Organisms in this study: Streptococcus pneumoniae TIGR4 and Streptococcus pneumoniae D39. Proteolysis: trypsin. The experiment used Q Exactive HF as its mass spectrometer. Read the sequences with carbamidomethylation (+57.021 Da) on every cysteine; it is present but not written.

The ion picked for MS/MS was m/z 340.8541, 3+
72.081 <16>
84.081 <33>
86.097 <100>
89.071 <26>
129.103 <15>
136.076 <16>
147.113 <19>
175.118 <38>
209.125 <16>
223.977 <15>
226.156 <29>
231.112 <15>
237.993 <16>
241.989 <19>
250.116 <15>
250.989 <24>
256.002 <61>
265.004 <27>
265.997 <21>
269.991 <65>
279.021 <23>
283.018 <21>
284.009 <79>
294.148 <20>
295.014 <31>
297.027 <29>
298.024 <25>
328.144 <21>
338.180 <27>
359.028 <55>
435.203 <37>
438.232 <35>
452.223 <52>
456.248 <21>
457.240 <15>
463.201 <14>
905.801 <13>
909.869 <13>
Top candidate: KPETINYR
Estimated confidence: very strong
Formula: C45H73N13O14 | Mass error: +0.5 ppm | Matched intensity: 36% | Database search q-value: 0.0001 | Protein match: DNA-directed RNA polymerase subunit beta' (rpoC, Q04IK7) | Residues: 30-37 | Observed mass: 1019.540 Da | Stretches of unproven order: K1-P2, E3-T4
What each peak is:
72.081 <16> <n/a>
84.081 <33> <immonium K-NH3>
86.097 <100> <immonium L/I>
89.071 <26> <n/a>
129.103 <15> <n/a>
136.076 <16> <immonium Y>
147.113 <19> <n/a>
175.118 <38> <y1>
209.125 <16> <b2-NH3>
223.977 <15> <n/a>
226.156 <29> <b2>
231.112 <15> <n/a>
237.993 <16> <n/a>
241.989 <19> <n/a>
250.116 <15> <n/a>
250.989 <24> <n/a>
256.002 <61> <n/a>
265.004 <27> <n/a>
265.997 <21> <n/a>
269.991 <65> <n/a>
279.021 <23> <n/a>
283.018 <21> <n/a>
284.009 <79> <n/a>
294.148 <20> <n/a>
295.014 <31> <n/a>
297.027 <29> <n/a>
298.024 <25> <n/a>
328.144 <21> <n/a>
338.180 <27> <y2>
359.028 <55> <n/a>
435.203 <37> <y3-NH3>
438.232 <35> <b4-H2O>
452.223 <52> <y3>
456.248 <21> <b4>
457.240 <15> <n/a>
463.201 <14> <n/a>
905.801 <13> <n/a>
909.869 <13> <n/a>